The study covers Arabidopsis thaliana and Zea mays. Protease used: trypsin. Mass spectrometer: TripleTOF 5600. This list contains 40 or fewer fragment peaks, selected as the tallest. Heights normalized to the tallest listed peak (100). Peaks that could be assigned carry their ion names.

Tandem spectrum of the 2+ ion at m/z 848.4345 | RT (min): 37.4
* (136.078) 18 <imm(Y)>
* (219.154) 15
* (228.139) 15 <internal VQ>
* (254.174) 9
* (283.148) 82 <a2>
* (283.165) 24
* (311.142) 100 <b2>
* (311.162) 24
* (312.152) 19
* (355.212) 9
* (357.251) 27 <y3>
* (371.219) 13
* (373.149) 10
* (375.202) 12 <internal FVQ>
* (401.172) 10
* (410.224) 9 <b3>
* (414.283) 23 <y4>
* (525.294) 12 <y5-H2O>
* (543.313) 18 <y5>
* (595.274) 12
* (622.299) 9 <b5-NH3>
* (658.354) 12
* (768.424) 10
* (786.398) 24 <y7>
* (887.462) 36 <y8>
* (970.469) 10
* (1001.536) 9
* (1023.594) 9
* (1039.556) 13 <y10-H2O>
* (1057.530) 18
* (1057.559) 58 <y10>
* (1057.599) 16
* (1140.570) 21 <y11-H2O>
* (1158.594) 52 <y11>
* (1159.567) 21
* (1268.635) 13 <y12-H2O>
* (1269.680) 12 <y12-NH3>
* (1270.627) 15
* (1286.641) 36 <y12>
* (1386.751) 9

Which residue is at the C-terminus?
Lysine (K)

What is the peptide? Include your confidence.
YFVQTGLTENEGPLK, near certain, 99%

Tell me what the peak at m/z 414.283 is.
That peak, m/z 414.283, is y4: the last 4 residues (GPLK), charge 1+.